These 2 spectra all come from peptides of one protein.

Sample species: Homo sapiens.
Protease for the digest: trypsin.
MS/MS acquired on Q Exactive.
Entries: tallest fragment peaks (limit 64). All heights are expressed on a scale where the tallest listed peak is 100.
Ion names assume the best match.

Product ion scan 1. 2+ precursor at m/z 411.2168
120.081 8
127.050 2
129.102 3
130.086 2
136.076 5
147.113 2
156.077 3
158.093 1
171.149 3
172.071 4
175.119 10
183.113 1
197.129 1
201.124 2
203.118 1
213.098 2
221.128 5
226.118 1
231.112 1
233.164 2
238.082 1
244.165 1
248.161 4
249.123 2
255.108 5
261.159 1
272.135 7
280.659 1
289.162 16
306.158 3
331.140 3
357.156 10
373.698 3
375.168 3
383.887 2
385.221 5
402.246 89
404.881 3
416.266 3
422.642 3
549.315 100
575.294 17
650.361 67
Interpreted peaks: 175.119 y1, 289.162 y2, 402.246 y3, 549.315 y4, 650.361 y5, 172.071 b2, 158.093 y1-NH3, 272.135 y2-NH3, 385.221 y3-NH3, 373.698 y6-H2O++, 255.108 b3-H2O, 221.128 TF-CO internal, 231.112 TF-H2O internal, 233.164 FL-CO internal, 249.123 TF internal, 261.159 FL internal, 120.081 imm F
Sequence: GNTFLNR
ID confidence: 99%
Alternatives: none

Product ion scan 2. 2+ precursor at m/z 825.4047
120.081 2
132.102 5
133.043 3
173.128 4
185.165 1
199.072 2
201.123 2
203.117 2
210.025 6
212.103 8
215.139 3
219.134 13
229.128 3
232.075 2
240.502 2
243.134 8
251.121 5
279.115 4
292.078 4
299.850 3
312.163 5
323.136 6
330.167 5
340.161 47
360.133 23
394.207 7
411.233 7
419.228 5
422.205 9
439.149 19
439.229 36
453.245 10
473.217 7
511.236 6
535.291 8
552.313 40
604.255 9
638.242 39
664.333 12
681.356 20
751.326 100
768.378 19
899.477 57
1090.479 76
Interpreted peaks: 132.102 y1, 219.134 y2, 899.477 y8, 279.115 b2, 439.149 b3, 638.242 b5, 751.326 b6, 1090.479 b9, 201.123 y2-H2O, 330.167 y3-H2O, 251.121 a2, 212.103 PN internal, 215.139 LE-CO internal, 232.075 C(+57.02)A internal, 243.134 LE internal, 292.078 MC(+57.02) internal, 340.161 PNQ internal, 360.133 C(+57.02)AQ internal, 439.229 PNQV internal, 453.245 QLPN internal, 473.217 C(+57.02)AQL internal, 552.313 PNQVL internal, 681.356 PNQVLE internal, 120.081 imm F, 133.043 imm C(cam)
Sequence: FMC(+57.02)AQLPNQVLESI
ID confidence: 99%
Alternatives: none

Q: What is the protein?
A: EH domain-containing protein 2 (EHD2, Q9NZN4).

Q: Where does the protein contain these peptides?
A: GNTFLNR (129-135), FMCAQLPNQVLESI (136-149).

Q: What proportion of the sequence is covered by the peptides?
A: They cover 21 of 543 residues (4%).